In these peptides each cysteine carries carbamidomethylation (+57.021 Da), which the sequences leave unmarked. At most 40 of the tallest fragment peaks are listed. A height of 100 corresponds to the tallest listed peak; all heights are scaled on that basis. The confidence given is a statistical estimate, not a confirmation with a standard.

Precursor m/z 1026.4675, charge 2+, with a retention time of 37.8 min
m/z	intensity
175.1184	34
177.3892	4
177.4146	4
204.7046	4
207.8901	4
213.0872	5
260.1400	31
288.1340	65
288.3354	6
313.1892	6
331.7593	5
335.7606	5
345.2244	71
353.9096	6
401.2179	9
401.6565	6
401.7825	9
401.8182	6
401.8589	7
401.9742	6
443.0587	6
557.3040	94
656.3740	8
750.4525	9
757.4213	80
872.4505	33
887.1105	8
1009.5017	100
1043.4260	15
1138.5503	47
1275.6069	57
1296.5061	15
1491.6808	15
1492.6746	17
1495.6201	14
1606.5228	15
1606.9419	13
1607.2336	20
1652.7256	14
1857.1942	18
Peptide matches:
1. TWICSEHEHDTVPDVAR, probability 0.99
Modifications: only the fixed ones
Monoisotopic mass: 2050.9167 Da
Matched intensity: 78%
Cleavages seen: 12 of 16
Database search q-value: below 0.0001
Annotation: 175.1184 y1, 345.2244 y3, 557.3040 y5, 656.3740 y6, 757.4213 y7, 872.4505 y8, 1009.5017 y9, 1138.5503 y10, 1275.6069 y11, 1491.6808 y13, 288.1340 b2, 401.2179 b3, 1043.4260 b8, 1495.6201 b12, 260.1400 a2, 213.0872 int(PD), 1492.6746 y13 M+1

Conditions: The sample is from Schistosoma mansoni. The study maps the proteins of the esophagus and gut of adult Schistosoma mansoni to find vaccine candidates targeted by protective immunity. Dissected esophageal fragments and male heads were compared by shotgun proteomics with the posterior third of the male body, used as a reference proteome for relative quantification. Conditions of this sample: material: esophageal fragment; time: adult, 45 days after mouse infection. The peptides come from proteins digested with trypsin.